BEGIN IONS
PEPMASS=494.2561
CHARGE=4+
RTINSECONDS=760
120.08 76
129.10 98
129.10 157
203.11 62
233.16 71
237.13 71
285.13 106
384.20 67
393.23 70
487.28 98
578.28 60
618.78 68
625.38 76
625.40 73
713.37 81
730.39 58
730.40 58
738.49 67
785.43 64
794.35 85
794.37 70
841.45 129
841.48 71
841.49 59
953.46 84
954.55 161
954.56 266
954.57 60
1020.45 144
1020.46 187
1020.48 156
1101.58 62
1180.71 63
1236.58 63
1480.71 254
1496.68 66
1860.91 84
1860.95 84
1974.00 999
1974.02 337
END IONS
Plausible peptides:
1) LKVHFLTDPENEM[Oxidation]KEK 90%
Monoisotopic mass: 1972.9928 Da
Precursor mass error: +1.3 ppm
Explained intensity: 46%
Bond coverage: 7 of 15
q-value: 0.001
Protein match: Tumor necrosis factor alpha-induced protein 3 (TNFAIP3, P21580)
Location: 286-301
Identified fragments:
* 120.08 = immonium F
* 129.10 = y_1-H2O
* 487.28 = y_4-CH4SO
* 578.28 = y_14^3
* 618.78 = y_10^2
* 625.38 = b_5
* 730.39 = y_6-CH4SO
* 738.49 = b_6
* 794.37 = y_6
* 954.55 = b_8
* 1020.46 = y_8
* 1236.58 = y_10
* 1496.68 = y_12
* 1860.91 = y_15
* 1974.00 = prec

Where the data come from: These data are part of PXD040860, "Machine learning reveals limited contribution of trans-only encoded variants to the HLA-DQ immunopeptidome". Sample from Homo sapiens. Experimental condition: run type: fraction series; strain: IHW09093; material: HLA-homozygous B lymphoblastoid cells; medium: RPMI with 15% fetal bovine serum and sodium pyruvate; extract: HLA-DQ-bound peptides (SPVL3 antibody affinity eluate); fraction: RP-HPLC fraction 20. The peptides were analyzed without enzymatic digestion. These spectra were measured on TripleTOF 5600.